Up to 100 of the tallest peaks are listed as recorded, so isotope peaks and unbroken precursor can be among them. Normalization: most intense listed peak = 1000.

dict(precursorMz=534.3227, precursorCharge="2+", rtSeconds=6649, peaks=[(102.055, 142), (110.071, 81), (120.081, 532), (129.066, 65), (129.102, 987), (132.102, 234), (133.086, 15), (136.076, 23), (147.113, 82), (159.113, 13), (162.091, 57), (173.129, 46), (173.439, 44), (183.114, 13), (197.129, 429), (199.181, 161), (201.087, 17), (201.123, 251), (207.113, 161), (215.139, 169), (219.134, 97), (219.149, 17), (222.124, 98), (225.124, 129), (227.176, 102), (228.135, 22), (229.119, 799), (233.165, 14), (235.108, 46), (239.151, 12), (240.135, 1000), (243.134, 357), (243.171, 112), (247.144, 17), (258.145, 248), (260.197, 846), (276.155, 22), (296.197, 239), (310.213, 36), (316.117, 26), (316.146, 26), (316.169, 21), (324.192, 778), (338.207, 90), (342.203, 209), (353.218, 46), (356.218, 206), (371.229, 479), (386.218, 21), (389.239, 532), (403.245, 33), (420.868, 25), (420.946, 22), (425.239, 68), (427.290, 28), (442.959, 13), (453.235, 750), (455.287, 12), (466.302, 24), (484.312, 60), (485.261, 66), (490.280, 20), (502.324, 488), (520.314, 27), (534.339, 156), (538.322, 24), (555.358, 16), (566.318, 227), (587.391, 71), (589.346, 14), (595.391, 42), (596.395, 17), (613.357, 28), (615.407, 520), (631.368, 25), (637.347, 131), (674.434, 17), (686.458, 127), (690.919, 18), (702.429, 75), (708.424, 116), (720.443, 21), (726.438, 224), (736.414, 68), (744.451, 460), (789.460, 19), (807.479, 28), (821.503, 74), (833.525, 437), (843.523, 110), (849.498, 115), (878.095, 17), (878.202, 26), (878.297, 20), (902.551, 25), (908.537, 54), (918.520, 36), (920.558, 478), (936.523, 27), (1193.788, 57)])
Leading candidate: [Gln->pyro-Glu]-QIVELIEKI [0.99]
Molecular formula: C50H86N10O15; Error: +3.2 ppm; Matched intensity: 68%; Protein match: Kinesin-like protein KIF11 (KIF11, P52732); Position in protein: 418-426; Precursor neutral mass: 1066.631 Da
Assignments: {"102.055": "immonium E", "132.102": "y1", "197.129": "a2", "199.181": "int. LI-28", "201.123": "int. VE-28", "207.113": "b2-18", "215.139": "int. EL-28", "225.124": "b2", "227.176": "int. LI", "229.119": "int. VE", "240.135": "int. EK-18", "243.134": "int. EL", "243.171": "y2-17", "258.145": "int. EK", "260.197": "y2", "296.197": "a3", "324.192": "b3", "338.207": "int. ELI-18", "342.203": "int. IVE", "356.218": "int. ELI", "371.229": "y3-18", "389.239": "y3", "425.239": "a4", "453.235": "b4", "455.287": "int. IVEL", "484.312": "y4-18", "485.261": "int. ELIE", "502.324": "y4", "538.322": "a5", "566.318": "b5", "615.407": "y5", "726.438": "y6-18", "744.451": "y6", "843.523": "y7"}

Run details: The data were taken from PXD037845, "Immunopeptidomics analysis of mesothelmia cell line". The biological material was derived from Homo sapiens. There was no protease digestion in this experiment. Instrument of acquisition: Orbitrap Fusion.